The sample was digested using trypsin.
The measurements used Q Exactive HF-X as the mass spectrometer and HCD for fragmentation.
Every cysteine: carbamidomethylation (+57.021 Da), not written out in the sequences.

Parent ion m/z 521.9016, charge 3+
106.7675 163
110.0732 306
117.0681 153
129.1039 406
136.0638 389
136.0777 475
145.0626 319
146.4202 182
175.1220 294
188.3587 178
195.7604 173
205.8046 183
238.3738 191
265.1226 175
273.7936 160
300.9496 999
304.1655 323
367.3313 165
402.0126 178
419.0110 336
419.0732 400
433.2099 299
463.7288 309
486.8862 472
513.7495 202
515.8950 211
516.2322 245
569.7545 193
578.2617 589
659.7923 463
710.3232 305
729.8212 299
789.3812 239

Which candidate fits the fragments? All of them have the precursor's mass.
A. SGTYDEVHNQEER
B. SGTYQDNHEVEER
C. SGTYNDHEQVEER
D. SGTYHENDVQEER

Candidate C, SGTYNDHEQVEER. Series b and y, matched ions: 7 for A, 7 for B, 9 for C and 7 for D.

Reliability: confident, 99%
Marked peaks: y9^2+ at 578.2617, imm Y at 136.0777, y10^2+ at 659.7923, y2 at 304.1655, b2 at 145.0626, y7^2+ at 463.7288, imm H at 110.0732, y11^2+ at 710.3232, y12-H2O^2+ at 729.8212, y3 at 433.2099, y1 at 175.1220, precursor-NH3^3+ at 516.2322, y6 at 789.3812, precursor-H2O^3+ at 515.8950, y9-NH3^2+ at 569.7545, internal TY at 265.1226, a2 at 117.0681